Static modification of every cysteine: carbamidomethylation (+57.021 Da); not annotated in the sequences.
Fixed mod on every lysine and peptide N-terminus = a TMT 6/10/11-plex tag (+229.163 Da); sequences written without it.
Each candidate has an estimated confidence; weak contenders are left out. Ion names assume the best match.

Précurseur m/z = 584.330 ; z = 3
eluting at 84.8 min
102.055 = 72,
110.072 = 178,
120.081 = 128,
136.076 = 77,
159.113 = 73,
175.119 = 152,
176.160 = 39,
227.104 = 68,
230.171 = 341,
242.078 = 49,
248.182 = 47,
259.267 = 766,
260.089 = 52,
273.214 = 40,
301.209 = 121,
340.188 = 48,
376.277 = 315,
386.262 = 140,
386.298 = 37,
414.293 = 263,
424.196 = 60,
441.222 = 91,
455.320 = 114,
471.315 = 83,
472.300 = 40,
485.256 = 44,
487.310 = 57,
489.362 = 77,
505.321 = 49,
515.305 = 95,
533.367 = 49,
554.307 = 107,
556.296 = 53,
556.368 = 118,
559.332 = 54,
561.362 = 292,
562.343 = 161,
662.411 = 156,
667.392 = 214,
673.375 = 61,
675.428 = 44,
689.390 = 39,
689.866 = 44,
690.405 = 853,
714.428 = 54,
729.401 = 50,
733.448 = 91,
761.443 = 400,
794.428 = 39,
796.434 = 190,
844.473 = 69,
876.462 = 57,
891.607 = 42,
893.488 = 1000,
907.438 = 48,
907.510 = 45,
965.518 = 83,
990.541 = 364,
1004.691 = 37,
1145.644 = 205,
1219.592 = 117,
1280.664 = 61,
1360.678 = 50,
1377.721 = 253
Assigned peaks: y1 +R = 175.119; y3 +HE = 441.222; y4 +I = 554.307; y5 +L = 667.392; y6 +E = 796.434; y7 +P = 893.488; y8 +P = 990.541; b1 +A = 301.209; b2 +L = 414.293; b3 +F = 561.362; b4 +E = 690.405; b5 +A = 761.443; y3-17 = 424.196; y7-17 = 876.462; a1 = 273.214; a2 = 386.298; a3 = 533.367; a4 = 662.411; a5 = 733.448; PE internal = 227.104; PEL internal = 340.188; imm(E) = 102.055; imm(H) = 110.072; imm(F) = 120.081; whole tag = 230.171
Assignment: ALFEAPPELIHER
How sure: 99%
Formula: C78[13C]4H128N19[15N]O22 | Monoisotopic mass: 1749.9617 Da | Matched intensity: 58% | Backbone bonds with an ion: 11 of 12 | Protein match: Oligo-1,6-glucosidase 1 (malL, O06994) | Residues: 518-530 | Organism: Bacillus subtilis

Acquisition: The sample is from Bacillus subtilis PY79. Conditions of this sample: strain: PY79; material: mature spores; extract: high pH reversed-phase peptide fraction; fraction: 3. Proteolysis: trypsin. Data acquired on Orbitrap Fusion.